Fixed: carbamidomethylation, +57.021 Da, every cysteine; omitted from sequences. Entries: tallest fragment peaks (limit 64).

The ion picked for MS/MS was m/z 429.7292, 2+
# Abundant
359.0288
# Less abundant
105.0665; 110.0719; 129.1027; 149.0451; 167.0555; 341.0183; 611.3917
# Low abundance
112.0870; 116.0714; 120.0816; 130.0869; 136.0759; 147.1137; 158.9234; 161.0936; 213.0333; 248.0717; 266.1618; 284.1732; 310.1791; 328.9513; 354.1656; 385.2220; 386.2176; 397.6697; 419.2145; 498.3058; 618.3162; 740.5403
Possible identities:
* SCLLTHK | 0.99
Theoretical neutral mass: 857.4429 Da
Precursor error: +1.1 ppm
Explained intensity: 28%
Bond coverage: 6 of 6
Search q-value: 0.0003
Assignments: y1 +K = 147.1137, y2 +H = 284.1732, y3 +T = 385.2220, y4 +L = 498.3058, y5 +L = 611.3917, y6²⁺ +C = 386.2176, b2 +SC = 248.0717, y1-H2O = 129.1027, y1-NH3 = 130.0869, y2-H2O = 266.1618, immonium H = 110.0719

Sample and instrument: Enzyme used for proteolysis: trypsin. The method of fragmentation was HCD.